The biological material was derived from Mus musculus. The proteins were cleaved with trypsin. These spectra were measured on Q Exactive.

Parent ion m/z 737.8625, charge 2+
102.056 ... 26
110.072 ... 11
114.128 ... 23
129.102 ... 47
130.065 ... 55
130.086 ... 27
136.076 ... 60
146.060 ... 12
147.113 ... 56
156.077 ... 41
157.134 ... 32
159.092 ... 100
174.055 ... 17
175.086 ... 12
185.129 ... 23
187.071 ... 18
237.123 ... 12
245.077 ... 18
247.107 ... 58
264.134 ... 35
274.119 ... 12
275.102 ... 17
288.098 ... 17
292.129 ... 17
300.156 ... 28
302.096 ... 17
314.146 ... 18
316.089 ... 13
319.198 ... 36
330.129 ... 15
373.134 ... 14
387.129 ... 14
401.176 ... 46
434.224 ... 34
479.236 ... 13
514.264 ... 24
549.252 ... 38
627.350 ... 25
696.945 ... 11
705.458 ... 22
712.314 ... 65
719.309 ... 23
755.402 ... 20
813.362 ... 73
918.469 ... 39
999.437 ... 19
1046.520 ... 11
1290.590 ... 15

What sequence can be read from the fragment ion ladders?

For precursor m/z 737.8625 and charge 2+: neutral mass 1473.710 Da.

y series (read from the C-terminus; start 19.018, water plus a proton):
y1 156.077: +137.059 = H
y3 314.146: +158.069 = a mass that would fit A + S, or G + T
y4 401.176: +87.030 = S
y5 514.264: +113.088 = L/I
y6 627.350: +113.086 = L/I
y7 755.402: +128.052 = Q
y8 918.469: +163.067 = Y
y9 1046.520: +128.051 = Q
y11 1290.590: +244.070 = a mass that would fit D + E, or M(+15.99) + P
Last y -> MH+ (whole peptide): 184.13 = a mass that would fit A + L/I

b ladder, starting at 1.007 for a proton, read from the N-terminus:
b2 185.129: +184.122 = a mass that would fit A + L/I
b3 300.156: +115.027 = D

Between the cleavages of b 300.156 and y 1046.520, by the precursor mass: 129.05 = E

That gives <184.122>DEQYQLLS<158.069>H; these steps do not settle the rest. I and L are not distinguished.

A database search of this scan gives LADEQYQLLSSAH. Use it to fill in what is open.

LA accounts for the 184.122 gap (calc. 184.121).
SA accounts for the 158.069 gap (calc. 158.069).
The whole peptide comes to 1473.710 Da, against 1473.710 measured.

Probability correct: 0.99
Fragment ions: 136.076 imm Y, 401.176 y4, 156.077 y1, 918.469 y8, 157.134 a2, 300.156 b3, 102.056 imm E, 627.350 y6, 514.264 y5, 185.129 b2, 755.402 y7, 314.146 y3, 1290.590 y11, 373.134 int(DEQ), 110.072 imm H, 1046.520 y9